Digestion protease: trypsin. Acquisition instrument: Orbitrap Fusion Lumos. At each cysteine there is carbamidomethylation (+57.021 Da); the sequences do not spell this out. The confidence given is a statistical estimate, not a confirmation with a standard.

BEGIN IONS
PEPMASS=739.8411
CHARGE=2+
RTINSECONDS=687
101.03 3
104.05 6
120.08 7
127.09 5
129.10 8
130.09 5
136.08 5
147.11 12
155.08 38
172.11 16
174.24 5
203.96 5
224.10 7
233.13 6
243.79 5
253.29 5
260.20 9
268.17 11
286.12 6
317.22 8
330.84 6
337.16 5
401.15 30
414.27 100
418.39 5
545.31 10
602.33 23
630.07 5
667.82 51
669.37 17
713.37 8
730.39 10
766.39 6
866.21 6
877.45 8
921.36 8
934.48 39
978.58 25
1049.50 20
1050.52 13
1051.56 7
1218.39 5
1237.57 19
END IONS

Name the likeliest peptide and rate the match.
GSPGMDGFQGMPGLK, probability 0.99

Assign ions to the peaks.
104.05 imm(M) | 120.08 imm(F) | 127.09 PG-CO internal | 129.10 y1-H2O | 130.09 y1-NH3 | 147.11 y1 | 155.08 PG internal | 224.10 b3-H2O | 260.20 y2 | 268.17 PGL internal | 286.12 PGM internal | 317.22 y3 | 401.15 PGMD internal | 414.27 y4 | 545.31 y5 | 602.33 y6 | 667.82 y13(2+) | 713.37 y7-NH3 | 730.39 y7 | 877.45 y8 | 934.48 y9 | 1049.50 y10 | 1237.57 y12